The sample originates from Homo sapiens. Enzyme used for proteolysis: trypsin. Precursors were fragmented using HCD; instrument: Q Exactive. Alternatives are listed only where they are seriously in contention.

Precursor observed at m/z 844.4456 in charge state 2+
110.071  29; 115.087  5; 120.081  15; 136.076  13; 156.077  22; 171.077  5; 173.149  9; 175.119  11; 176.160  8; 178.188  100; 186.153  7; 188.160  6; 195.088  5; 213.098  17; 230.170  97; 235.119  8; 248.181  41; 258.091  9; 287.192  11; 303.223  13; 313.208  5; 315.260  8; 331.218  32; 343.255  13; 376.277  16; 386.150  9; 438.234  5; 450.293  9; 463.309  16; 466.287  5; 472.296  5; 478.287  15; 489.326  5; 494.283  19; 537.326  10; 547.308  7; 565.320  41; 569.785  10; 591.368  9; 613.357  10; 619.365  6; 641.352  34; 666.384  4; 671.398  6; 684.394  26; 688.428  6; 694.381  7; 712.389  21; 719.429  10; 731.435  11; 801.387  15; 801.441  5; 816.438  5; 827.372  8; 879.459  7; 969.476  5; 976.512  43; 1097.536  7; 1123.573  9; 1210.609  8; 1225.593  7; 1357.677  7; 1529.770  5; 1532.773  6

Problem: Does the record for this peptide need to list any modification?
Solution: Yes. To be listed: a TMT 6/10/11-plex tag on the N-terminus, carbamidomethylation on C6 and a TMT 6/10/11-plex tag on K10.

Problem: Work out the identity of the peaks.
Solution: 376.277 is y1 +K[TMT6plex], 463.309 is y2 +S, 591.368 is y3 +Q, 719.429 is y4 +Q, 879.459 is y5 +C[Carbamidomethyl], 976.512 is y6 +P, 1123.573 is y7 +F, 1210.609 is y8 +S, 1357.677 is y9 +F, 331.218 is b1 +[TMT6plex]-T, 478.287 is b2 +F, 565.320 is b3 +S, 712.389 is b4 +F, 969.476 is b6 +PC[Carbamidomethyl], 1097.536 is b7 +Q, 1225.593 is b8 +Q, 547.308 is b3-18, 694.381 is b4-18, 303.223 is a1, 450.293 is a2, 537.326 is a3, 684.394 is a4, 386.150 is int PC[Carbamidomethyl]Q, 120.081 is immonium F, 230.170 is tag ion

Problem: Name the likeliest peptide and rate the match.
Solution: [TMT6plex]-TFSFPC[Carbamidomethyl]QQSK[TMT6plex] (confidence 0.99)

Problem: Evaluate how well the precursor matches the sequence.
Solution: m/z calculated: 844.4475. Resulting error: -2.3 ppm.

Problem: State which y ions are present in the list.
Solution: y1, y2, y3, y4, y5, y6, y7, y8 and y9.

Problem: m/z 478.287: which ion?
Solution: The identity of the m/z 478.287 peak is b2: the first 2 residues (TF), charge 1+.